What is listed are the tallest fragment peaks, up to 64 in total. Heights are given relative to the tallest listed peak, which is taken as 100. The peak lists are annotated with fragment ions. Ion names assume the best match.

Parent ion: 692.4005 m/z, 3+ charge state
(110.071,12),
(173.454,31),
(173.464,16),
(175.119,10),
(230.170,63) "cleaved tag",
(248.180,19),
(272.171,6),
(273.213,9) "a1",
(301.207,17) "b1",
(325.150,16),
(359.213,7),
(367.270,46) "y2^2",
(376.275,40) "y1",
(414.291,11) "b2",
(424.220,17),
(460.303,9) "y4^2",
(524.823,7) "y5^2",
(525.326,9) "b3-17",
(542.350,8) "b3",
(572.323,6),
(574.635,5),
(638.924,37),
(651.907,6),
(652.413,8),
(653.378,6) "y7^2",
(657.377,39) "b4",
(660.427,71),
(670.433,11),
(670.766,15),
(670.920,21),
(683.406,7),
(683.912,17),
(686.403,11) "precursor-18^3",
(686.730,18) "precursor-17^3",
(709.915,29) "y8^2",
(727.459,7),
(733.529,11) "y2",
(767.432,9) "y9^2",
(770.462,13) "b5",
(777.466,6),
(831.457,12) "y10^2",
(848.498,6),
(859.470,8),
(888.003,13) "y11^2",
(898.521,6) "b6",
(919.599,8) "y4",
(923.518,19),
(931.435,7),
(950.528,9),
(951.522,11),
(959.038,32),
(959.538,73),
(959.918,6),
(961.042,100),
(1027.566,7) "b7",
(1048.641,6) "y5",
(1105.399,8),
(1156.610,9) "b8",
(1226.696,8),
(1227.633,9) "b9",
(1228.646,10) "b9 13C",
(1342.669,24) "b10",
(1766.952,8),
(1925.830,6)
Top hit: [TMT6plex]-ALQDLQEEADK[TMT6plex]K[TMT6plex]
Posterior probability: 90%
Mods: a TMT 6/10/11-plex tag on the N-terminus, a TMT 6/10/11-plex tag on K11 and a TMT 6/10/11-plex tag on K12 | Calculated monoisotopic mass: 2074.1879 Da | Precursor error: -3.9 ppm | Share of listed intensity explained: 41% | Protein match: Cilia- and flagella-associated protein 53 (CFAP53, Q96M91) | Location: 317-328 | Species: Homo sapiens | Neutral mass: 2074.180 Da | Order not fixed by the main ion series: none

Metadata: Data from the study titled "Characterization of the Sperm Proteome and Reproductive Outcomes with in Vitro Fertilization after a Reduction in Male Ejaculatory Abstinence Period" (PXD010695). Sample source (organism): Homo sapiens. Recorded for this sample: material: sperm from semen; clinical group: normal. The peptides come from proteins digested with trypsin. Fragmentation: HCD; instrument: Orbitrap Fusion.